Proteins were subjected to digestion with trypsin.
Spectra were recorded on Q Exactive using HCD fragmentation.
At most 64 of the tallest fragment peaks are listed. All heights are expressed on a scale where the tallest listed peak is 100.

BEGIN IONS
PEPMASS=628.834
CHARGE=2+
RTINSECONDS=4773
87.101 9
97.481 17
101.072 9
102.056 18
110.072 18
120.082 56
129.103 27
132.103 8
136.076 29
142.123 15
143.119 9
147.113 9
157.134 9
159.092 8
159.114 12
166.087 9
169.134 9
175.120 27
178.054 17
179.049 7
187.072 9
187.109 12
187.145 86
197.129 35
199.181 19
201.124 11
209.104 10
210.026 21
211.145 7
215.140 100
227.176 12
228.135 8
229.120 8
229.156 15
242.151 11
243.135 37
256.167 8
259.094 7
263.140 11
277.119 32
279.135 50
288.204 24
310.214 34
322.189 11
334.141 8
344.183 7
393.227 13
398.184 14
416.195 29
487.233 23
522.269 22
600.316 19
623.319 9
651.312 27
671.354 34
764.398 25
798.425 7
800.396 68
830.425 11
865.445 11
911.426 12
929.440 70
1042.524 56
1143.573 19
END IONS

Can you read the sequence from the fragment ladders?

The neutral mass of the precursor (m/z 628.834, 2+) is 1255.653 Da.

y ions in order from the C-terminus, measured from water plus a proton (19.018):
y2 279.135: +260.117 = a gap that could be L/I + M(+15.99), or P + Y
y3 416.195: +137.060 = H
y4 487.233: +71.038 = A
y5 600.316: +113.083 = L/I
y6 671.354: +71.038 = A
y7 800.396: +129.042 = E
y8 929.440: +129.044 = E
y9 1042.524: +113.084 = L/I
y10 1143.573: +101.049 = T
Between the last y ion and the whole peptide (MH+): 113.09 = L/I

Putting the steps together: LTLEEALAH[gap 260.117]. This is not a full sequence. L stands for leucine or isoleucine, which have the same mass.

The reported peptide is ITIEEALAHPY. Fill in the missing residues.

- PY: calculated 260.116, observed 260.117
The whole peptide comes to 1255.645 Da, against 1255.653 measured.

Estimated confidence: 0.99
Fragment ions: 215.140 (b2+), 187.145 (a2+), 929.440 (y8+), 800.396 (y7+), 1042.524 (y9+), 279.135 (y2+), 243.135 (IE internal), 197.129 (b2-H2O+), 671.354 (y6+), 310.214 (b3-H2O+), 416.195 (y3+), 136.076 (imm(Y)), 487.233 (y4+), 1143.573 (y10+), 600.316 (y5+), 102.056 (imm(E)), 110.072 (imm(H)), 398.184 (y3-H2O+), 393.227 (ALAH internal), 911.426 (y8-H2O+), 322.189 (LAH internal), 209.104 (AH internal), 256.167 (ALA internal), 344.183 (TIE internal), 259.094 (EE internal)